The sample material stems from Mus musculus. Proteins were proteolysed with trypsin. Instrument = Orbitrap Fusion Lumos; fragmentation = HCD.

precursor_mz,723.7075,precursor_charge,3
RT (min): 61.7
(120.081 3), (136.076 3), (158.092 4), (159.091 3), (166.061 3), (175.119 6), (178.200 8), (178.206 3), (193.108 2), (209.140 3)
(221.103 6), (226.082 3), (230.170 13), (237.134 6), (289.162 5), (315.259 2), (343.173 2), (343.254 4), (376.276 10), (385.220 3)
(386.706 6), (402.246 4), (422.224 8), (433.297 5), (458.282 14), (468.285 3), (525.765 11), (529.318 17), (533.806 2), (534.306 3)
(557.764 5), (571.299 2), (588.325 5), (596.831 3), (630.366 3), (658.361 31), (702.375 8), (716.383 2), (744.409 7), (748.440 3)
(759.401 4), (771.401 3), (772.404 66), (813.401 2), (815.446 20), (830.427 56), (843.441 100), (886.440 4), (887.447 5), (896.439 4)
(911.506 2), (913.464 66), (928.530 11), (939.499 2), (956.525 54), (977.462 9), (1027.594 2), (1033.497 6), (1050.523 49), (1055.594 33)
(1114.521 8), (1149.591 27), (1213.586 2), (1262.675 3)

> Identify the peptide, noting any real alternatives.
[TMT6plex]-LDAENAIVHM[Oxidation]GGQWLGGR
Conf.: 0.99
Close rivals: none

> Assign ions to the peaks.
{"b6": 843.441, "y9-CH4SO": 913.464, "b5": 772.404, "y8": 830.427, "b7": 956.525, "y10-CH4SO": 1050.523, "b8": 1055.594, "b4": 658.361, "y11-CH4SO": 1149.591, "a6": 815.446, "b3": 529.318, "b2": 458.282, "intact tag": 230.170, "y10-CH4SO++": 525.765, "a7": 928.530, "y9": 977.462, "y10": 1114.521, "precursor-CH4SO+++": 702.375, "a5": 744.409, "internal-VH": 237.134, "y1": 175.119, "y10++": 557.764, "y3": 289.162, "y5": 588.325, "y4": 402.246, "b1": 343.254, "y1-NH3": 158.092, "imm. W": 159.091, "a4": 630.366, "y12-CH4SO": 1262.675, "b9++": 596.831, "internal-VH-CO": 209.140, "y4-NH3": 385.220, "y5-NH3": 571.299, "a8": 1027.594, "y6": 716.383, "a1": 315.259, "y11": 1213.586, "b7-NH3": 939.499, "y8-NH3": 813.401}

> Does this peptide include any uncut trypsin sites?
Count: 0.

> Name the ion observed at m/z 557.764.
At m/z 557.764: y10++, corresponding to the last 10 residues (HMGGQWLGGR), charge 2+.

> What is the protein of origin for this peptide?
Nucleolysin TIAR (Tial1, P70318), residues 166 to 183.